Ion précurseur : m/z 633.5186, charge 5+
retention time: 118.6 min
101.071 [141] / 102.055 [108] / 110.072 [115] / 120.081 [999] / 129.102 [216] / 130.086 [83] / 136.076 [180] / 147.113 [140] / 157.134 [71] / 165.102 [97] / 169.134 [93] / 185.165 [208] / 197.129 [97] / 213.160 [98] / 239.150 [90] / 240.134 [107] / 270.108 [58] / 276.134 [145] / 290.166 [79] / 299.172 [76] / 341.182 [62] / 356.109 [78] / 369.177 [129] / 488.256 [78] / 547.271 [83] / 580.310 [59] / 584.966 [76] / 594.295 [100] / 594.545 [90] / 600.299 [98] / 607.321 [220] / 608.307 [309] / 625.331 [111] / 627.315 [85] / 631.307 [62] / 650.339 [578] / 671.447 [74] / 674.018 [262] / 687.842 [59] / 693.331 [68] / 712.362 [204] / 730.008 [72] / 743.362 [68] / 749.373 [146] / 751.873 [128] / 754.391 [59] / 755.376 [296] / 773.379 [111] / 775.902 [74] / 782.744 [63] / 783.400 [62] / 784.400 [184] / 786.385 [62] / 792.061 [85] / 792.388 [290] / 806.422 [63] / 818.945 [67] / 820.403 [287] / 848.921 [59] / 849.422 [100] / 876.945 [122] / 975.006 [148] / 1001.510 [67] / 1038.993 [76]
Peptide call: QKPDGVFQEDAPVIHQEMIGGLRNNNEK
Confidence: 0.90
Matched intensity: 68%; From protein: Complement C3 (C3, P01024)
Explained peaks: y1 = 147.113, y9 = 1001.510, y12++ = 687.842, y13++ = 751.873, y14++ = 820.403, y14+++ = 547.271, y15++ = 876.945, y15+++ = 584.966, y17++ = 975.006, y17+++ = 650.339, y18+++ = 674.018, y19+++ = 712.362, y20+++ = 755.376, b6 = 625.331, y1-H2O = 129.102, y1-NH3 = 130.086, y13-NH3++ = 743.362, b2-H2O = 239.150, b2-NH3 = 240.134, b2-H2O++ = 120.081, b6-H2O = 607.321, b6-NH3 = 608.307, b7-H2O = 754.391, a1 = 101.071, int PV-CO = 169.134, int VI-CO = 185.165, int PV = 197.129, int VI = 213.160, int PDG = 270.108, int FQ = 276.134, int KPD = 341.182, int PDGV = 369.177, E immonium = 102.055, H immonium = 110.072

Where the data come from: Taxon: Homo sapiens. Conditions of this sample: method: Q Exactive, LC-MS/MS. The proteins had been digested by trypsin. Fragmented by HCD.